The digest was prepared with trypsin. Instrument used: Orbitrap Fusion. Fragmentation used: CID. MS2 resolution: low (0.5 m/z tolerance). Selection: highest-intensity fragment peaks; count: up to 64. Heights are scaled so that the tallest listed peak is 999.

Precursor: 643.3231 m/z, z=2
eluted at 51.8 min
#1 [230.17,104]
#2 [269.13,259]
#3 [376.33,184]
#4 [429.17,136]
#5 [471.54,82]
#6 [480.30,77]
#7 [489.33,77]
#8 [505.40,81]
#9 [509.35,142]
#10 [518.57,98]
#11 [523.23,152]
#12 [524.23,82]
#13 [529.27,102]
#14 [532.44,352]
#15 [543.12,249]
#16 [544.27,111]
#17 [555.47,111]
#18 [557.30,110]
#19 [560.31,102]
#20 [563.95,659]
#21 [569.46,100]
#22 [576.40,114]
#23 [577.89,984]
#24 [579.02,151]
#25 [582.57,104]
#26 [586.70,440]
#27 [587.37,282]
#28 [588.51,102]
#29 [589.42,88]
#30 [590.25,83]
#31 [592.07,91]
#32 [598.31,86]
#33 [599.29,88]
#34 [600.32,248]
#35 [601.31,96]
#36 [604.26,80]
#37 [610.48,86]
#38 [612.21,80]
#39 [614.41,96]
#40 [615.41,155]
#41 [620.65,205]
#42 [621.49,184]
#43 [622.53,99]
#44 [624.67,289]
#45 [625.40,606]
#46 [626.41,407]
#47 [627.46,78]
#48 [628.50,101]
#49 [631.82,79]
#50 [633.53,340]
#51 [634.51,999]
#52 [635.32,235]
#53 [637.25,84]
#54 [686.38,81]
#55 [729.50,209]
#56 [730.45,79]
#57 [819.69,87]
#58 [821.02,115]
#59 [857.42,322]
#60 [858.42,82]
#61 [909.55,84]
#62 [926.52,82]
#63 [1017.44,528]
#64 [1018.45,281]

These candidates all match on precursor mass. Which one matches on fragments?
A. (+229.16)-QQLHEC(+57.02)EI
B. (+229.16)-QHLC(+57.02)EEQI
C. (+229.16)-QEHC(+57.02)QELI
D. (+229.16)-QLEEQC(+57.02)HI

Option D. Match counts for b and y ions: 2 for A, 2 for B, 2 for C and 10 for D.

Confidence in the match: 0.98
Identified fragments:
269.13 y2
429.17 y3
557.30 y4
686.38 y5
600.32 b3
729.50 b4
857.42 b5
1017.44 b6
577.89 b7++
634.51 precursor-H2O++
601.31 b3 iso1
730.45 b4 iso1
858.42 b5 iso1
1018.45 b6 iso1